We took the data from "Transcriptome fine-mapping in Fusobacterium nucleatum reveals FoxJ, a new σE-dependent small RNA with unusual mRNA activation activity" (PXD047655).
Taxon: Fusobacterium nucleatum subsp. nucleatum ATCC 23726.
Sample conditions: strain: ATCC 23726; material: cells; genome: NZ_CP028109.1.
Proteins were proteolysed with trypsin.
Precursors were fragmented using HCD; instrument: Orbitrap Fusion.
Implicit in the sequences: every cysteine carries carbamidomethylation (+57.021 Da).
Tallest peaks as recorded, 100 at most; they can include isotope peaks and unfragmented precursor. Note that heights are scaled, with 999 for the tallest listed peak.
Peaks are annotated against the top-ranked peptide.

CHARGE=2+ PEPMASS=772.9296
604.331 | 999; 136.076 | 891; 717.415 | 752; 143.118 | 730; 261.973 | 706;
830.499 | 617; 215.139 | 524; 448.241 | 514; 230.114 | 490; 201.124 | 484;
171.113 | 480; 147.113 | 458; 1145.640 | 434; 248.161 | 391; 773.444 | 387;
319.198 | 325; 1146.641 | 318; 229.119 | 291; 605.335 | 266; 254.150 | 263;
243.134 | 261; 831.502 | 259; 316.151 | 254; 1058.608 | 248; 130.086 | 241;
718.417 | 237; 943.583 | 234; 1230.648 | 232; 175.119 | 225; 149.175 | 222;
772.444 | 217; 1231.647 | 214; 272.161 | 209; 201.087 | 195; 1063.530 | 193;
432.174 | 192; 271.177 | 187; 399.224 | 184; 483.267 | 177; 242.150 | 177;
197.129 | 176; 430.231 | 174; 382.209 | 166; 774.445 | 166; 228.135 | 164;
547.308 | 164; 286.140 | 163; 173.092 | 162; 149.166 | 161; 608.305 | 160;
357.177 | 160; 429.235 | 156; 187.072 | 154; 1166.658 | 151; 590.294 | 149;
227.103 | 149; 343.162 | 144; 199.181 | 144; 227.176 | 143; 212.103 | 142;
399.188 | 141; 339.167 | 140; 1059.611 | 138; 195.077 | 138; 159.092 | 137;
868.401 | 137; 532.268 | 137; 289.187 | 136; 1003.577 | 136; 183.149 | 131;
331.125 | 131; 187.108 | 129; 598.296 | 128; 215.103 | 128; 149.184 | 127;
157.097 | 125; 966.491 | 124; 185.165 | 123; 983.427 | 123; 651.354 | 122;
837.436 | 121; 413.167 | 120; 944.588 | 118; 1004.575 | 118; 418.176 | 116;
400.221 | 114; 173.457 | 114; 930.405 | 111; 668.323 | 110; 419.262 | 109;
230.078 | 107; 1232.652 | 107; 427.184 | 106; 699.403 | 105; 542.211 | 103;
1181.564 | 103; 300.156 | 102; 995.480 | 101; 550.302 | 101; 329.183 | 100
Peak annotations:
130.09,y1-NH3
143.12,a2
147.11,y1
171.11,b2
248.16,y2
254.15,b3-H2O
272.16,b3
286.14,internal GVE
300.16,internal VEA
316.15,internal SDI
319.20,y3
331.13,internal QSD
357.18,internal GVEA
382.21,b4-H2O
399.22,internal IGVE
400.22,b4
429.24,internal SDII
430.23,y4-H2O
432.17,internal TQSD
448.24,y4
547.31,y5
604.33,y6
605.34,y6 13C
699.40,y7-H2O
717.42,y7
718.42,y7 13C
830.50,y8
831.50,y8 13C
943.58,y9
944.59,y9 13C
1058.61,y10
1059.61,y10 13C
1145.64,y11
1146.64,y11 13C
Top candidate: GLTQSDIIIGVEATK
Probability correct: 0.50
Other possibilities: GLTQSDLIIGVEATK - 0.50
I/L variants: identical fragment masses.
Precursor neutral mass: 1543.845 Da